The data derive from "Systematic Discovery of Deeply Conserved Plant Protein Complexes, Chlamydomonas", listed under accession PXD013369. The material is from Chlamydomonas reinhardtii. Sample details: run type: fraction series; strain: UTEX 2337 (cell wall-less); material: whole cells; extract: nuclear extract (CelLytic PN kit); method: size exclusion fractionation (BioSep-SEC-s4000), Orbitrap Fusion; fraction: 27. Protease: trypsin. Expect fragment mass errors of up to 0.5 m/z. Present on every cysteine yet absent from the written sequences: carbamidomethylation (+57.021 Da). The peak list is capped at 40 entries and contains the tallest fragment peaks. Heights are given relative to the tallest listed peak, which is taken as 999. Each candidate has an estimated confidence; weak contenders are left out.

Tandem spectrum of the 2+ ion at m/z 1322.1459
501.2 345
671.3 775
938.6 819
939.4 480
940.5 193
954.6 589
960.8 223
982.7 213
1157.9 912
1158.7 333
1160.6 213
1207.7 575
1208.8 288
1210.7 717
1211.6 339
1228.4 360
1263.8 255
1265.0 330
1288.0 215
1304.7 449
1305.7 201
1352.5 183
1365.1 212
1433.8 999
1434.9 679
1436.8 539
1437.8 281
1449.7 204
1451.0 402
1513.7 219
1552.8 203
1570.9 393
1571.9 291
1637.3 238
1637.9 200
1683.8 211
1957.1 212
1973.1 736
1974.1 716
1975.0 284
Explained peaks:
501.2 y(5)
671.3 y(7)
982.7 y(10)
1157.9 y(22)^2
1207.7 y(12)
1208.8 y(12) iso1
1210.7 b(11)
1211.6 b(11) iso1
1265.0 y(24)^2
1433.8 y(14)
1434.9 y(14) iso1
1436.8 b(13)
1437.8 b(13) iso1
1552.8 y(15)-H2O
1570.9 y(15)
1571.9 y(15) iso1
1683.8 y(16)
1973.1 b(18)
1974.1 b(18) iso1
Best hit: DVDTNTANEIHPEPKPVDGLPEGAK
Est. probability: 0.90
PTMs: none
Elemental formula: C113H179N31O42
Error: -1.9 ppm
Bonds covered: 9 of 24
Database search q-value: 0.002
Organism: Chlamydomonas reinhardtii
Stretches of unproven order: V2-D3, T4-E9, P12-E13, P14-K15, P16-D18, G19-L20, P21-K25